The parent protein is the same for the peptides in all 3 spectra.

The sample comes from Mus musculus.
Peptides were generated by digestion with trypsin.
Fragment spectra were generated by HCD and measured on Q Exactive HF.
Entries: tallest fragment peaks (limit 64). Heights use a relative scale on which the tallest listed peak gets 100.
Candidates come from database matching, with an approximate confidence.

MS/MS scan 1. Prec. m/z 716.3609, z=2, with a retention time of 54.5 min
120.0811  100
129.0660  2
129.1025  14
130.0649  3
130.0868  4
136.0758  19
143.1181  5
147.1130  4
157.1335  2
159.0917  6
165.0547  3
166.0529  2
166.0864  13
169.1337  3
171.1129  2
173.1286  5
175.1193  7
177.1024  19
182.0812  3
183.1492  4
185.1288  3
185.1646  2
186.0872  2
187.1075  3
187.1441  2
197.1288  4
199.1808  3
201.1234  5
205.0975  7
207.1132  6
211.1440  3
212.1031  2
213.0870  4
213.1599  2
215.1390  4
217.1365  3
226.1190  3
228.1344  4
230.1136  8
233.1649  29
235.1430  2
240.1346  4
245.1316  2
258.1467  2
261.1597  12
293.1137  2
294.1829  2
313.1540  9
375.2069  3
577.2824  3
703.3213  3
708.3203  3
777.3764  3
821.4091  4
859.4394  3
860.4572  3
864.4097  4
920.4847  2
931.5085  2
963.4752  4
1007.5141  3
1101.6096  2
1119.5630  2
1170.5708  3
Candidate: FISDKDASVVGFF
Estimated confidence: 0.99
Ion assignments: 166.09 [y1+], 313.15 [y2+], 261.16 [b2+], 777.38 [b7+], 864.41 [b8+], 963.48 [b9+], 1119.56 [b11+], 577.28 [y11-H2O++], 233.16 [a2+], 173.13 [internal IS-CO], 177.10 [internal GF-CO], 187.11 [internal SV], 201.12 [internal IS], 205.10 [internal GF], 240.13 [internal ASV-H2O], 258.15 [internal ASV], 120.08 [immonium F]

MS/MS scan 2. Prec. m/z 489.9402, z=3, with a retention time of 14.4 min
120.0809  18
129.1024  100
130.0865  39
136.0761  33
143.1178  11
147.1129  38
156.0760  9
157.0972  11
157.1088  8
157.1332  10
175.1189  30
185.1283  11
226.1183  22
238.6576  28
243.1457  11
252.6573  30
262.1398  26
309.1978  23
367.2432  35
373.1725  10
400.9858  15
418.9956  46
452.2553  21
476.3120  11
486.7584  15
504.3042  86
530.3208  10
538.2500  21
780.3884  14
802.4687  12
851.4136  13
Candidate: RPLHLANKFEDK
Estimated confidence: 0.99
Ion assignments: 147.11 [y1+], 262.14 [y2+], 538.25 [y4+], 780.39 [y6+], 367.24 [b3+], 504.30 [b4+], 252.66 [b4++], 309.20 [b5++], 802.47 [b7+], 129.10 [y1-H2O+], 130.09 [y1-NH3+], 373.17 [y3-H2O+], 175.12 [b3-H2O++], 476.31 [a4+], 157.13 [internal LA-CO], 185.13 [internal LA], 243.15 [internal NK], 120.08 [immonium F]

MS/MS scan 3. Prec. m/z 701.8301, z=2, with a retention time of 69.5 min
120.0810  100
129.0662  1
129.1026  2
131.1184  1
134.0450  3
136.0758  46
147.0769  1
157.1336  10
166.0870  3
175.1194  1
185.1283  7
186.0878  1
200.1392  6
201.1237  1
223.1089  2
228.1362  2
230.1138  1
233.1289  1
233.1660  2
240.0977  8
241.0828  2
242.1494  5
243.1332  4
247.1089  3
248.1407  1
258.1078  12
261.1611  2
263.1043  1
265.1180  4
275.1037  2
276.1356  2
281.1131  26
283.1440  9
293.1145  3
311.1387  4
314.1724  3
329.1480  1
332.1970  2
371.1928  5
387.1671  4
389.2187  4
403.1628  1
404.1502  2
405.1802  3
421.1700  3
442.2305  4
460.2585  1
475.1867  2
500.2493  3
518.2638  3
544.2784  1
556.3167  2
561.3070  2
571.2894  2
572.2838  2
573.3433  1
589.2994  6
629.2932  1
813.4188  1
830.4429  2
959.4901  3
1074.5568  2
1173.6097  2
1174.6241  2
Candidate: ALEQFLQEYFD
Estimated confidence: 0.99
Ion assignments: 134.05 [y1+], 281.11 [y2+], 185.13 [b2+], 314.17 [b3+], 442.23 [b4+], 589.30 [b5+], 830.44 [b7+], 959.49 [b8+], 263.10 [y2-H2O+], 571.29 [b5-H2O+], 813.42 [b7-NH3+], 157.13 [a2+], 561.31 [a5+], 230.11 [internal EQ-CO], 233.17 [internal FL-CO], 240.10 [internal EQ-H2O], 242.15 [internal LQ], 243.13 [internal LE], 248.14 [internal QF-CO], 258.11 [internal EQ], 261.16 [internal FL], 265.12 [internal EY-CO], 275.10 [internal EY-H2O], 276.14 [internal QF], 283.14 [internal YF-CO], 293.11 [internal EY], 311.14 [internal YF], 371.19 [internal LEQ], 387.17 [internal EQF-H2O], 389.22 [internal QFL], 403.16 [internal QEY-H2O], 405.18 [internal EQF], 421.17 [internal QEY], 518.26 [internal LEQF], 120.08 [immonium F], 136.08 [immonium Y]

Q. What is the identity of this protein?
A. Protein disulfide-isomerase A3 (Pdia3, P27773).

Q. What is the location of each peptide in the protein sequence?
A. FISDKDASVVGFF (148-160), RPLHLANKFEDK (207-218), ALEQFLQEYFD (348-358).

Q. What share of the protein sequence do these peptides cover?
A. Residues covered: 36; residues in the protein: 505; coverage: 7%.